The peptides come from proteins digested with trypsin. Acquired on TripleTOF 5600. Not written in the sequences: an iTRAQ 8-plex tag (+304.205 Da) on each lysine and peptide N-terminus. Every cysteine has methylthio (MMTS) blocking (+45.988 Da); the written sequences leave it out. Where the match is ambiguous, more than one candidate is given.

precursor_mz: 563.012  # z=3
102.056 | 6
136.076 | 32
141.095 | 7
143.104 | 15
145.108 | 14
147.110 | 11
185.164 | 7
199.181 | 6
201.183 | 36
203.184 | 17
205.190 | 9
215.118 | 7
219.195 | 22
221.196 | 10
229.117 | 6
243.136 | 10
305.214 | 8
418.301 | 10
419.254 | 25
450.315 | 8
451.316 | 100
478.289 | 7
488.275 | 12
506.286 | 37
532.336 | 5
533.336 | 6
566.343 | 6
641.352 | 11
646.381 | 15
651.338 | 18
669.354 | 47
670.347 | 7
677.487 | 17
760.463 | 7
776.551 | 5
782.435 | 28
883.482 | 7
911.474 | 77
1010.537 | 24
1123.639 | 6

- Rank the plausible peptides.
  NSYLEVLLK
Estimated probability: 99%

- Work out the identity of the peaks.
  [(136.076, "imm Y"), (229.117, "int(EV)"), (305.214, "cleaved tag"), (419.254, "b1"), (451.316, "y1"), (478.289, "a2"), (488.275, "b2-H2O"), (506.286, "b2"), (641.352, "a3"), (651.338, "b3-H2O"), (669.354, "b3"), (677.487, "y3"), (776.551, "y4"), (782.435, "b4"), (883.482, "a5"), (911.474, "b5"), (1010.537, "b6"), (1123.639, "b7")]

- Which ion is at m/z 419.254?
  The ion observed at m/z 419.254 is b1. It represents the first residue (N), charge 1+.

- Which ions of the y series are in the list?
  y1, y3 and y4.

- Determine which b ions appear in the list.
  b1, b2, b3, b4, b5, b6 and b7.